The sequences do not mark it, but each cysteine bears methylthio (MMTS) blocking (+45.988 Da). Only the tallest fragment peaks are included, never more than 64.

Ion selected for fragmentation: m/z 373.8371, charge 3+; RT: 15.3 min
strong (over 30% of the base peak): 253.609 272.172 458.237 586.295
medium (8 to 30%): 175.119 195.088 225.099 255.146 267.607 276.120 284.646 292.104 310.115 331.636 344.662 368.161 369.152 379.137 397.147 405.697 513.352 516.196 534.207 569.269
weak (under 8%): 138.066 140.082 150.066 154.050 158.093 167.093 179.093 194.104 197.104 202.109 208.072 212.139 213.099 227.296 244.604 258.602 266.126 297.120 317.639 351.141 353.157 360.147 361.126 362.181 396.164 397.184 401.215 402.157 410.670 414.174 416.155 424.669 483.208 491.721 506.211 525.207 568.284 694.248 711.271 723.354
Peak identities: {"175.119": "y(1)", "272.172": "y(2)", "344.662": "y(5)(2+)", "491.721": "y(7)(2+)", "331.636": "b(5)(2+)", "424.669": "b(6)(2+)", "158.093": "y(1)-NH3", "255.146": "y(2)-NH3", "483.208": "y(7)-NH3(2+)", "368.161": "p-NH3(3+)"}
Likeliest peptide: HFFDDWPR
Confidence: 0.85
Not ruled out: n/a
PTMs: none
Calculated monoisotopic mass: 1118.4934 Da
Error: -3.5 ppm
Matched intensity: 28%
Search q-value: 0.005
Stretches of unproven order: none

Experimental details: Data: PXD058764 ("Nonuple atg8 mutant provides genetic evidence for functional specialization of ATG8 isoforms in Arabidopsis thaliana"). Sample organism: Arabidopsis thaliana. Sample conditions: strain: Col-0; material: seedlings, 7-day-old; extract: streptavidin pull-down of biotinylated proteins, on-bead trypsin digest. The proteins had been digested by trypsin. Which instrument and fragmentation? Orbitrap Exploris 480 and HCD.